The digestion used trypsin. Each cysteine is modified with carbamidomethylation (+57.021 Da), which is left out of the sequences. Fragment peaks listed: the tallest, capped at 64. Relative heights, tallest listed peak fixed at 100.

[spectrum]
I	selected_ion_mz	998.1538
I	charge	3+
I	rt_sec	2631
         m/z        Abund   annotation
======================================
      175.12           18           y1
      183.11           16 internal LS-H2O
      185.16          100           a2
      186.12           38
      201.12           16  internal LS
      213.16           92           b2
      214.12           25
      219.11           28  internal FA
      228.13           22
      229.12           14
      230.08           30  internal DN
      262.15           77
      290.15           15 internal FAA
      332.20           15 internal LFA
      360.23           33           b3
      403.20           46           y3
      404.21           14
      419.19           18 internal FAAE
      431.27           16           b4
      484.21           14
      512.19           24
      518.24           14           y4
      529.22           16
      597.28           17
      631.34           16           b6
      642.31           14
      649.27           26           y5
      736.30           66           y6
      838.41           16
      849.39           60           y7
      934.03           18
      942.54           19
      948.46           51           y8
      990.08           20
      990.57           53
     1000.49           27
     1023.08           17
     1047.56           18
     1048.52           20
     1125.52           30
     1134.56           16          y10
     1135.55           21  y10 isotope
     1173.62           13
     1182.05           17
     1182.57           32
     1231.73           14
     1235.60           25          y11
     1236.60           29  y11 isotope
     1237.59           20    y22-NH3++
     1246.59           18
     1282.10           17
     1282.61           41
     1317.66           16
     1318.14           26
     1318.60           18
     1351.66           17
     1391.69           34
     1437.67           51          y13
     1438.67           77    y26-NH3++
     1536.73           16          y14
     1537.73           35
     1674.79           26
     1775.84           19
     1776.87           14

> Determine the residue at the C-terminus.
Arginine, symbol R.

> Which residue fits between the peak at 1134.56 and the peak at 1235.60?
Subtraction gives 101.04, which matches the residue mass of threonine (T) (101.05).

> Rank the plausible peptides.
VLFAAELSQMQTHVSDTSVVLSMDNNR, 0.99

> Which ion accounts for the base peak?
Assignment for m/z 185.16: a2, i.e. the first 2 residues (VL), charge 1+, minus CO.

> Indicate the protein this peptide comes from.
Keratin 4 (KRT4, M3Y5M4, Mustela putorius), residues 283 to 309.